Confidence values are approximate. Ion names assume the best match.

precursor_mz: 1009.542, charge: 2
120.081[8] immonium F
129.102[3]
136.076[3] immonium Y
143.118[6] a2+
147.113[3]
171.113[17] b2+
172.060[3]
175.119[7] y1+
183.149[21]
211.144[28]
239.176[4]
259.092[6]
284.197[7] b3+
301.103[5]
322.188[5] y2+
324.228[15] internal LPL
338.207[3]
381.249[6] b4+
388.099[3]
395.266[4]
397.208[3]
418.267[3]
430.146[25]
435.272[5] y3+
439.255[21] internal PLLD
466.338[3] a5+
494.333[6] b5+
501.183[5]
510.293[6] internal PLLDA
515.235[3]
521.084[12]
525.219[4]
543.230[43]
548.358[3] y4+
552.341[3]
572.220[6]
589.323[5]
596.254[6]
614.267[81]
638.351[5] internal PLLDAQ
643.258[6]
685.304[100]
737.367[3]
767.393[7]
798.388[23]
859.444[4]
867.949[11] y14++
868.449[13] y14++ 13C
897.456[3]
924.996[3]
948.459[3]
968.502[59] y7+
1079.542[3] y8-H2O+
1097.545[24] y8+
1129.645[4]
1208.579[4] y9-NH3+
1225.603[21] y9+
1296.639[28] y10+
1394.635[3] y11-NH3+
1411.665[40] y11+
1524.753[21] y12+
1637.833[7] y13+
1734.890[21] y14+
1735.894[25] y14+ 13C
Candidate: AVLPLLDAQEPC(cam)YLLFR
Estimated confidence: 99%
Runners-up: none close
Theoretical neutral mass: 2017.0707 Da
Intensity explained: 48%
Backbone bonds with an ion: 13 of 16
Species: Mus musculus
Observed mass: 2017.069 Da
Order not shown by the fragments: A1-V2, P11-Y13

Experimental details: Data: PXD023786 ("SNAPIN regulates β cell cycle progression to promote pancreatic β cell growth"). Species of origin: Mus musculus. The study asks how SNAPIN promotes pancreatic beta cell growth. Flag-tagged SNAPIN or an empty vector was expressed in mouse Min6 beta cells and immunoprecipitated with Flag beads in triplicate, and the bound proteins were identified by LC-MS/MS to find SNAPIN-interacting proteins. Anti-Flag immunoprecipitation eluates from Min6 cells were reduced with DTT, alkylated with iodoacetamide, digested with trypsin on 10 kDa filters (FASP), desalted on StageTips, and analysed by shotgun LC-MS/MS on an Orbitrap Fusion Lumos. The protein sample was treated with trypsin for digestion. Fragment spectra were generated by HCD and measured on Orbitrap Fusion Lumos.